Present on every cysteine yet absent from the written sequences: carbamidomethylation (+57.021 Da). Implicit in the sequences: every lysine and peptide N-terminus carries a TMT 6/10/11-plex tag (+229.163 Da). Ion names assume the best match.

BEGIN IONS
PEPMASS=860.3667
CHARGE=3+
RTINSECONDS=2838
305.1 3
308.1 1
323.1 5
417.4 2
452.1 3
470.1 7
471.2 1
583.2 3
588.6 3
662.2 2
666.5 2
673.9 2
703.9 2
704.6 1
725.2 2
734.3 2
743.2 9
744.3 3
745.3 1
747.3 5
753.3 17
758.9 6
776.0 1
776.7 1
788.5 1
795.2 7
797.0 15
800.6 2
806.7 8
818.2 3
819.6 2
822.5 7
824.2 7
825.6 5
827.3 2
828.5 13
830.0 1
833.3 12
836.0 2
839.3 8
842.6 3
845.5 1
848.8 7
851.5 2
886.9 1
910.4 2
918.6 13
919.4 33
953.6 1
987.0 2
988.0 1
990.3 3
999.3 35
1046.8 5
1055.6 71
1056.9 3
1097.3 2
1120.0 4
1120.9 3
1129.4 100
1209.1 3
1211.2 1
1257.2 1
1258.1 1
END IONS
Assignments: y3 (323.1) | y4 (470.1) | y5 (583.2) | y6 (743.2) | b5 (734.3) | b6 (833.3) | b12 2+ (797.0) | b14 2+ (919.4) | b15 2+ (999.3) | b16 2+ (1055.6) | b17 2+ (1129.4) | b18 2+ (1209.1) | y3-H2O (305.1) | y4-H2O (452.1) | b17-H2O 2+ (1120.0) | y4 isotope (471.2) | y6 isotope (744.3)
Sequences that fit: {"NTAAM(ox)VCSLENRDECLM(ox)CGS": 0.90}
Modified residues: oxidation on M5 and oxidation on M17
Theoretical neutral mass: 2578.0793 Da
Precursor error: -0.4 ppm
Share of listed intensity explained: 65%
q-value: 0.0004
From protein: Ribonucleoside-diphosphate reductase large subunit (RRM1, P23921)
Residues: 773-792
Precursor neutral mass: 2578.078 Da

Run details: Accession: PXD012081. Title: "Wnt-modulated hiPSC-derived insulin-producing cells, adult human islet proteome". The sample material stems from Homo sapiens. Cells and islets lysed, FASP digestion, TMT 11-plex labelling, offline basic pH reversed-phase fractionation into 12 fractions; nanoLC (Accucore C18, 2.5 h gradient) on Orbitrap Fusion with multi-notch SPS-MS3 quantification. Sample conditions: run type: fraction series; material: hiPSC-derived pancreatic endocrine cells and adult pancreatic islets (mixed in TMT pool); extract: basic pH reversed-phase peptide fraction. Cleaved with trypsin. Spectra were acquired by CID fragmentation; the instrument was Orbitrap Fusion. Low-resolution MS/MS; allow 0.5 m/z on fragment masses.